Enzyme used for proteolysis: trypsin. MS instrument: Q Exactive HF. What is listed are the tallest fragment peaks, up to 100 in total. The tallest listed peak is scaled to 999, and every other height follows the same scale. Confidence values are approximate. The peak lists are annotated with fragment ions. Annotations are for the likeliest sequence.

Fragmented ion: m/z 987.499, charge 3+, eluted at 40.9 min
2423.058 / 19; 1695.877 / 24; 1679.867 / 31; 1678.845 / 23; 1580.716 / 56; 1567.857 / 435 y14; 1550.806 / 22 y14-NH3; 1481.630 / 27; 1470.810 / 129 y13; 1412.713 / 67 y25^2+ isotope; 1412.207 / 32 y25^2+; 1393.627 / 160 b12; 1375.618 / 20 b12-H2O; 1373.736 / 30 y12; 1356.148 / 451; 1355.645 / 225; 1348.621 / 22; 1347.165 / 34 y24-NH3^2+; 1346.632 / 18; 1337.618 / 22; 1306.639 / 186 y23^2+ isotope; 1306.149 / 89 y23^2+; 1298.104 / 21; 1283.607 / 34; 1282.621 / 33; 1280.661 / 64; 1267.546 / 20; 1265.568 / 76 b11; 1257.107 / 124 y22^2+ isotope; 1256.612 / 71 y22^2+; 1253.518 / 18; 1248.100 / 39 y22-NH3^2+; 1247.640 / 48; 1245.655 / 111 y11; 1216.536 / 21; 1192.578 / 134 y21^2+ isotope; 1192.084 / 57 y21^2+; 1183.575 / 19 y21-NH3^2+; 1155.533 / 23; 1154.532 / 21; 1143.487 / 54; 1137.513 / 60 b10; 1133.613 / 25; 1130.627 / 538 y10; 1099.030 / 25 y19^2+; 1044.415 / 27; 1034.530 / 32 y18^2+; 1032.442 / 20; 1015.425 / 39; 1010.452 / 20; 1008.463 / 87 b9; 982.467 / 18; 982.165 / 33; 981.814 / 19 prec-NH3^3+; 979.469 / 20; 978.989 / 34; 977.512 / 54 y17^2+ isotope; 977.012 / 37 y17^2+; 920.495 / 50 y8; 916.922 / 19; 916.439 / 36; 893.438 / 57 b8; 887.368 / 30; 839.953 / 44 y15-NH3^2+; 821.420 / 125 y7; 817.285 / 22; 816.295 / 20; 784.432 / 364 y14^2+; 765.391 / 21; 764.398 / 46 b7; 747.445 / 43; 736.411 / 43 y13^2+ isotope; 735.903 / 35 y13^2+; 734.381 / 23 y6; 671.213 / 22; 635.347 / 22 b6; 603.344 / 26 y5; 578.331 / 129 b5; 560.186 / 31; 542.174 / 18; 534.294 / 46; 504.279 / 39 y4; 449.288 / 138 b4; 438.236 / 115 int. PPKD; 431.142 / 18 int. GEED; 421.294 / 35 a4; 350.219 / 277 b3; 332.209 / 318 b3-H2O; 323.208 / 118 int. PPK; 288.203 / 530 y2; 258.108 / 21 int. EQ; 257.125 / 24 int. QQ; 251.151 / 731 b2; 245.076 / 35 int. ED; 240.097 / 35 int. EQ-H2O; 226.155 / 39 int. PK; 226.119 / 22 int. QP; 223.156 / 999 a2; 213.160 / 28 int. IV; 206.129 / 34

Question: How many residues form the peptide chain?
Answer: 26 residues.

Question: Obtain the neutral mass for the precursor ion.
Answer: 2959.475 Da, calculated as (m/z − 1.00728) × 3.

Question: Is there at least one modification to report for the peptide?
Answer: No, none.

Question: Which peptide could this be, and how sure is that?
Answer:
1. HIVVEGEEDEQQPPKDPLVSMVTDLR | 99%

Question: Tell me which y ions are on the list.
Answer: y2, y4, y5, y6, y7, y8, y10, y11, y12, y13, y14, y17, y18, y19, y21, y22, y23 and y25.

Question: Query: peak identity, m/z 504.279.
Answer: Ion y4 is the peak at m/z 504.279: the last 4 residues (TDLR), charge 1+.

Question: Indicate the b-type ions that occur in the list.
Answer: b2, b3, b4, b5, b6, b7, b8, b9, b10, b11 and b12.